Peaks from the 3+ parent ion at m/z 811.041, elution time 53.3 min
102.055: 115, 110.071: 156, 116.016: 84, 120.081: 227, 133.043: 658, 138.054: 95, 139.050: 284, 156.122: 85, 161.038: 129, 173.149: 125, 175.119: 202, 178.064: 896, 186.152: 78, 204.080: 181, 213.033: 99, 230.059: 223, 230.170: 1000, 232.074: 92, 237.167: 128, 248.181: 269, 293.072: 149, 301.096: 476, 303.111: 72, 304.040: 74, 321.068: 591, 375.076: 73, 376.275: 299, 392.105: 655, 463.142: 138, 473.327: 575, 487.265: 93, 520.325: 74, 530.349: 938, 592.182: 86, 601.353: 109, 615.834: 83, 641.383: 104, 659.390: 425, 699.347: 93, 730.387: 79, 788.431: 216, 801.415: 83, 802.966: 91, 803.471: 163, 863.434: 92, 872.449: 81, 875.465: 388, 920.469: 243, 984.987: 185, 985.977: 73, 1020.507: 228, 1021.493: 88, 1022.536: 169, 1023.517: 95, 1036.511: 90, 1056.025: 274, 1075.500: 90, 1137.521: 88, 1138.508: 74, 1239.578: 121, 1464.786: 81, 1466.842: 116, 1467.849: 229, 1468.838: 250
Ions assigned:
whole tag: 230.170
y3: 530.349
a1: 133.043
b3: 392.105
b2: 321.068
y2: 473.327
y4: 659.390
y6: 875.465
y1: 376.275
y15++: 1056.025
y12++: 920.469
y14++: 1020.507
F immonium: 120.081
y5: 788.431
y13++: 984.987
internal C[Carbamidomethyl]A-CO: 204.080
y7: 1022.536
a2: 293.072
b4: 463.142
y2++: 237.167
y9: 1239.578
E immonium: 102.055
internal ENK[TMT6plex]: 601.353
y4-H2O: 641.383
internal C[Carbamidomethyl]A: 232.074
b5: 592.182
internal ENK[TMT6plex]E: 730.387
internal C[Carbamidomethyl]AA: 303.111
Putative peptide: C[Carbamidomethyl]C[Carbamidomethyl]AAENK[TMT6plex]EGC[Carbamidomethyl]FSEEGPK[TMT6plex] (prob. 99%)
Mods: carbamidomethylation on C1, carbamidomethylation on C2, a TMT 6/10/11-plex tag on K7, carbamidomethylation on C10 and a TMT 6/10/11-plex tag on K17 | Formula: C94[13C]8H161N25[15N]2O35S3 | Explained intensity: 61% | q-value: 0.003 | From protein: Albumin (ALB, P49822) | Species: Canis lupus

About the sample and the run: Species of origin: Canis lupus familiaris. Conditions of this sample: material: cerebrospinal fluid; multiplexed groups: intervertebral disc herniation and healthy control, with pooled internal standard. The peptides result from digestion with trypsin. Instrument of acquisition: Q Exactive Plus.